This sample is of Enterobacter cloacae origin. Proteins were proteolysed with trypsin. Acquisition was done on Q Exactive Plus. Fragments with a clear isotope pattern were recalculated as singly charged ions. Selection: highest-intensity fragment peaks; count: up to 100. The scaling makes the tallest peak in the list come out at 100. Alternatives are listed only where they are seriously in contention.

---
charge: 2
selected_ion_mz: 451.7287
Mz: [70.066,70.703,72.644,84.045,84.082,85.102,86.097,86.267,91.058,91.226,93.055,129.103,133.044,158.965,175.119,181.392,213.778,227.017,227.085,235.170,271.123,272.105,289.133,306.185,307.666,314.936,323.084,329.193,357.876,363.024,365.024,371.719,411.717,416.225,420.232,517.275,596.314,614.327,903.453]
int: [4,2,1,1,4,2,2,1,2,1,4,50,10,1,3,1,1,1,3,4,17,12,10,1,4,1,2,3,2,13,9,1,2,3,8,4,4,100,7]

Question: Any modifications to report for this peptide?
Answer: Yes, record carbamidomethylation on C1.

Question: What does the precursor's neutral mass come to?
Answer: The calculation (m/z − 1.00728) × 2 returns 901.443 Da.

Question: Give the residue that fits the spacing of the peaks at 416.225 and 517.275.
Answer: Delta = 101.050; match: threonine (T) (residue mass 101.048).

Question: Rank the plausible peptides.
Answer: C(cam)KPTSPGR (confidence 99%)

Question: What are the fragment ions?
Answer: [(175.119, "y_1"), (329.193, "y_3"), (416.225, "y_4"), (517.275, "y_5"), (614.327, "y_6"), (307.666, "y_6++"), (371.719, "y_7++"), (289.133, "b_2"), (596.314, "y_6-H2O"), (271.123, "b_2-H2O"), (272.105, "b_2-NH3"), (133.044, "a_1"), (70.066, "imm P"), (84.082, "imm K-NH3")]

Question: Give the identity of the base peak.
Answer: Peak at m/z 614.327, assigned y_6: the last 6 residues (PTSPGR), charge 1+.

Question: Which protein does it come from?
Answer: Large ribosomal subunit protein uL2 (rplB, A0AA42R262), residues 6 to 13.